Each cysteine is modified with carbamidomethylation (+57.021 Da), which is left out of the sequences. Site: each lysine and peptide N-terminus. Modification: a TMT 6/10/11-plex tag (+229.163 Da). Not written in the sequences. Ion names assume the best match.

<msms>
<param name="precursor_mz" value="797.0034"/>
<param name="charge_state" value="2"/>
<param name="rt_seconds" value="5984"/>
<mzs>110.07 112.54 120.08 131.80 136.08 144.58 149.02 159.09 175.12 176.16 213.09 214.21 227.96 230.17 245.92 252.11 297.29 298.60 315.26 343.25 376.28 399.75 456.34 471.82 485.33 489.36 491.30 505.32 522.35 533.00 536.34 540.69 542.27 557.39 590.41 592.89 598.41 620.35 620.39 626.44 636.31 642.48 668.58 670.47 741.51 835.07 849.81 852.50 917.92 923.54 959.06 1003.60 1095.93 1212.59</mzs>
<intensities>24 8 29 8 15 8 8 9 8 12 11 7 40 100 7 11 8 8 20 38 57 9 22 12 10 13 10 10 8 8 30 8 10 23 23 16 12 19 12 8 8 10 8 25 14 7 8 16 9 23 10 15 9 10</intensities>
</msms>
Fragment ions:
- 376.28: y1 +K
- 489.36: y2 +L
- 590.41: y3 +T
- 852.50: y5 +FN(+0.98)
- 923.54: y6 +A
- 343.25: b1 +L
- 456.34: b2 +L
- 557.39: b3 +T
- 670.47: b4 +I
- 741.51: b5 +A
- 1003.60: b7 +FN(+0.98)
- 315.26: a1
- 642.48: a4
- 120.08: imm(F)
- 230.17: tag ion
ID: LLTIAFN(+0.98)TLK (prob. 0.98)
Calculated mass: 1591.9955 Da
Cleavages seen: 8 of 9
Measured neutral mass: 1591.992 Da
Residues whose order the peaks leave open: F6-N7

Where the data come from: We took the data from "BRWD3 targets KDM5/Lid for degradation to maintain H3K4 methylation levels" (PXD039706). Source organism: Drosophila melanogaster. Enzyme: trypsin. Spectra were acquired by HCD fragmentation; the instrument was Orbitrap Fusion.